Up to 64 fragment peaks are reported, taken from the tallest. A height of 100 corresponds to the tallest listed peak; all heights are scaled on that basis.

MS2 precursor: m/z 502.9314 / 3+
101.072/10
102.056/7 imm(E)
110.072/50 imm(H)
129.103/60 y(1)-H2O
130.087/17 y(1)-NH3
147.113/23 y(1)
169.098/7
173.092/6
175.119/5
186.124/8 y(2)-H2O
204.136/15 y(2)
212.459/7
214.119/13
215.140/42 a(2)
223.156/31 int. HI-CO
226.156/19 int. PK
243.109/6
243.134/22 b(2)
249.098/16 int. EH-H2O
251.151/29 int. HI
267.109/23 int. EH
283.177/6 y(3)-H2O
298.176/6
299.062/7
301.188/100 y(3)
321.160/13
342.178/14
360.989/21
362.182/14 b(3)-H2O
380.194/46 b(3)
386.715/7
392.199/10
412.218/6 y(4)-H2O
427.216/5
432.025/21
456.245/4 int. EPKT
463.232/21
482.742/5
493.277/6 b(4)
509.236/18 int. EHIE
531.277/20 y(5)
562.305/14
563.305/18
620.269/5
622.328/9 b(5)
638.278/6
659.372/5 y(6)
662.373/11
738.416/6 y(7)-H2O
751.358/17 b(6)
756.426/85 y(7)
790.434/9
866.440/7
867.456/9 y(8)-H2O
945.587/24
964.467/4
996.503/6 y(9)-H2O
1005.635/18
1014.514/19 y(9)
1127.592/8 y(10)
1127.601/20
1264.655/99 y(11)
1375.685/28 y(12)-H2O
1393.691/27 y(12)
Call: IEHIEEPKTEPGK - almost certain
Share of listed intensity explained: 74%; Backbone bonds with an ion: 11 of 12; Protein match: (R,R)-butanediol dehydrogenase (bdhA, O34788); Organism: Bacillus subtilis; Precursor neutral mass: 1505.772 Da; Residues whose order the peaks leave open: T9-E10

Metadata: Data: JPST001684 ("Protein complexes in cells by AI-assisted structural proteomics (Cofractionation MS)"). Source organism: Bacillus subtilis subsp. subtilis str. 168. Recorded for this sample: strain: 168. For digestion, trypsin was used. Measurements were performed with Q Exactive as the instrument.